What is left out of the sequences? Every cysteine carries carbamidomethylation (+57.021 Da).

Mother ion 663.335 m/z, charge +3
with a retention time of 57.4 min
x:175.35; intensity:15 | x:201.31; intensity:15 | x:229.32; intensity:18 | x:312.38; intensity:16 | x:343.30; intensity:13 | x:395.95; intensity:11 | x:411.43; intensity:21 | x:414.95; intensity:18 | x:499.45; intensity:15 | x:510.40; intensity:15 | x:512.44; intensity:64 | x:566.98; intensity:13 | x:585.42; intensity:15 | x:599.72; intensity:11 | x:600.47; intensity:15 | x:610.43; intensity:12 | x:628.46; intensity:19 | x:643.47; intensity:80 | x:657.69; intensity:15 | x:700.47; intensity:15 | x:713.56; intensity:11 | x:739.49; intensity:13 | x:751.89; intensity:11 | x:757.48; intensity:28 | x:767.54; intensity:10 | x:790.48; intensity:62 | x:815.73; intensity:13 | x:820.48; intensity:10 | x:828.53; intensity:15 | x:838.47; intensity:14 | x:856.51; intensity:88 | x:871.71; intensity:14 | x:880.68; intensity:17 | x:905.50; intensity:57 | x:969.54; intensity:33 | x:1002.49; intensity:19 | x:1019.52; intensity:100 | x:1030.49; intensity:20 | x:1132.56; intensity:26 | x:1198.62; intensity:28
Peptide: VEEKVDGVINDFMTVHR
Reliability: very strong
Calculated monoisotopic mass: 1986.9833 Da
Matched intensity: 79%
Bond coverage: 14 of 16
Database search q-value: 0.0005
Protein match: Phospholipase A2 inhibitor alpha-like protein (LOC110083680, A0A6J0UB20)
Location: 38-54
Protein's organism: Pogona vitticeps
Residues the ladder does not order: V1-E2, E3-K4
Assignments:
x:175.35; intensity:15; assignment:y1 | x:201.31; intensity:15; assignment:a2 | x:229.32; intensity:18; assignment:b2 | x:312.38; intensity:16; assignment:y2 | x:343.30; intensity:13; assignment:? | x:395.95; intensity:11; assignment:y6²⁺ | x:411.43; intensity:21; assignment:y3 | x:414.95; intensity:18; assignment:? | x:499.45; intensity:15; assignment:? | x:510.40; intensity:15; assignment:y8²⁺ | x:512.44; intensity:64; assignment:y4 | x:566.98; intensity:13; assignment:y9²⁺ | x:585.42; intensity:15; assignment:b5 | x:599.72; intensity:11; assignment:? | x:600.47; intensity:15; assignment:? | x:610.43; intensity:12; assignment:? | x:628.46; intensity:19; assignment:? | x:643.47; intensity:80; assignment:y5 | x:657.69; intensity:15; assignment:p-H2O³⁺ | x:700.47; intensity:15; assignment:b6 | x:713.56; intensity:11; assignment:? | x:739.49; intensity:13; assignment:? | x:751.89; intensity:11; assignment:y13²⁺ | x:757.48; intensity:28; assignment:b7 | x:767.54; intensity:10; assignment:? | x:790.48; intensity:62; assignment:y6 | x:815.73; intensity:13; assignment:? | x:820.48; intensity:10; assignment:? | x:828.53; intensity:15; assignment:? | x:838.47; intensity:14; assignment:? | x:856.51; intensity:88; assignment:b8 | x:871.71; intensity:14; assignment:y15-H2O²⁺ | x:880.68; intensity:17; assignment:y15²⁺ | x:905.50; intensity:57; assignment:y7 | x:969.54; intensity:33; assignment:b9 | x:1002.49; intensity:19; assignment:y8-NH3 | x:1019.52; intensity:100; assignment:y8 | x:1030.49; intensity:20; assignment:? | x:1132.56; intensity:26; assignment:y9 | x:1198.62; intensity:28; assignment:b11

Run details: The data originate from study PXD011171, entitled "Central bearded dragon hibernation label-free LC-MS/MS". Sample: Pogona vitticeps. The enzyme used for digestion was trypsin. For these measurements the instrument was Orbitrap Fusion Lumos. Fragments were measured at unit resolution, so match them within 0.5 m/z.